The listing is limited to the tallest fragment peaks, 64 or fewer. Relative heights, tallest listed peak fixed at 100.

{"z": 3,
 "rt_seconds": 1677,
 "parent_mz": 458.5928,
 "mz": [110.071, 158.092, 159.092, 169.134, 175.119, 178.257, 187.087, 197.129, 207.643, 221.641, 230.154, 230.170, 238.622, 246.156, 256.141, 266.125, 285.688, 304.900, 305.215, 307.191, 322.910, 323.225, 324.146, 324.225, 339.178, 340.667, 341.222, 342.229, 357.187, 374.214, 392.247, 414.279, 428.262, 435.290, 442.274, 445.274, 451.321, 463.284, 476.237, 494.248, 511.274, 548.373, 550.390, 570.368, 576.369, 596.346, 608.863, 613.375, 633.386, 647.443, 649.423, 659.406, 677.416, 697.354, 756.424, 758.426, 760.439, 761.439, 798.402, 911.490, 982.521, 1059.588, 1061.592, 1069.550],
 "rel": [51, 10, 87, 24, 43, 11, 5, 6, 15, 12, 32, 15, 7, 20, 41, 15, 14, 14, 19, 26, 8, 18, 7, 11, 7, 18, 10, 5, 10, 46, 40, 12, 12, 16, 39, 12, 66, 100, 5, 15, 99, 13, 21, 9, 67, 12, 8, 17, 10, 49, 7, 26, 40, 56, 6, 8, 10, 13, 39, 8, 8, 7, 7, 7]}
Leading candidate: (tmtpro)-SALTWHQAR
Probability correct: 99%
Could also be: -
Mass error: +2.1 ppm
Intensity explained: 62%
Protein: Macrophage mannose receptor 1 (Mrc1, Q61830)
Residues: 236-244
Annotation: {"b2+": 463.284, "y4+": 511.274, "W immonium": 159.092, "b3+": 576.369, "y5+": 697.354, "H immonium": 110.071, "y3+": 374.214, "y1+": 175.119, "y4++": 256.141, "b1+": 392.247, "b4+": 677.416, "y6+": 798.402, "b4-H2O+": 659.406, "y2+": 246.156, "tag ion": 305.215, "y5-NH3++": 340.667, "a2+": 435.290, "int HQ": 266.125, "y4-NH3+": 494.248, "a3+": 548.373, "b2-H2O+": 445.274, "y3-NH3+": 357.187, "y1-NH3+": 158.092, "y7+": 911.490, "y8+": 982.521, "int WH": 324.146, "a4+": 649.423}

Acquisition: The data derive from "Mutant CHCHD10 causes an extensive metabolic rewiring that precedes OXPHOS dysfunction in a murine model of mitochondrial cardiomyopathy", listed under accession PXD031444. The biological source of the sample is Mus musculus. Sample details: material: heart. Enzyme: trypsin. The instrument was Orbitrap Fusion Lumos, and the fragmentation method was HCD.